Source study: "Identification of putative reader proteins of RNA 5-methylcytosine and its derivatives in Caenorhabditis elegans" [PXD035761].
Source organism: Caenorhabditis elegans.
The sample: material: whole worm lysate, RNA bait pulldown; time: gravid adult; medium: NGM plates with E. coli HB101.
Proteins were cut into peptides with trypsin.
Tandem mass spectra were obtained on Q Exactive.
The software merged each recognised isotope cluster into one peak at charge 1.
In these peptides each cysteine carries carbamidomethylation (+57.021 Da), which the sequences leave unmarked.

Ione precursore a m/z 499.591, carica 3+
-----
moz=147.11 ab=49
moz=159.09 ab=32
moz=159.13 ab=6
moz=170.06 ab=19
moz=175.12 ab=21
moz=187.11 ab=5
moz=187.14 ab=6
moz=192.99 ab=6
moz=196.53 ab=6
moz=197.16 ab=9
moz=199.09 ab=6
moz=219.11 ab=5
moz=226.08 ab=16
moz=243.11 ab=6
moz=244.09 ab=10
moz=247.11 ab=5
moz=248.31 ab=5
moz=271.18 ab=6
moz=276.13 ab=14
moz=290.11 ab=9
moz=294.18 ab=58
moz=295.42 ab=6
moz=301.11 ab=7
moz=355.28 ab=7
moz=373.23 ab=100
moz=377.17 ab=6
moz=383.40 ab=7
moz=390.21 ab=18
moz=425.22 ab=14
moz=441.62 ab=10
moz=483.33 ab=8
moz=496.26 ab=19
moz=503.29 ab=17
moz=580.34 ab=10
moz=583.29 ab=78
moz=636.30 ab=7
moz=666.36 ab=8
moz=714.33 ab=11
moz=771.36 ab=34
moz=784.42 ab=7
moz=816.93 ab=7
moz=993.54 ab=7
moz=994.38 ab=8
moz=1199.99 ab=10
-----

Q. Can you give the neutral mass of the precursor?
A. Applying (m/z − 1.00728) × 3 yields 1495.751 Da.

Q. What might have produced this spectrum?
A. KIIQNEGMSAMFK, almost certain, 99%

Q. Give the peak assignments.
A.
| m/z | ion |
|---|---|
| 147.11 | y1 |
| 226.08 | internal NE-18 |
| 243.11 | internal QN |
| 244.09 | internal NE |
| 290.11 | internal MSA |
| 294.18 | y2 |
| 301.11 | internal NEG |
| 355.28 | b3 |
| 377.17 | y7-18(2+) |
| 425.22 | y3 |
| 483.33 | b4 |
| 496.26 | y4 |
| 580.34 | b5-17 |
| 583.29 | y5 |
| 714.33 | y6 |
| 771.36 | y7 |

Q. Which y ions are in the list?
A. y1, y2, y3, y4, y5, y6 and y7.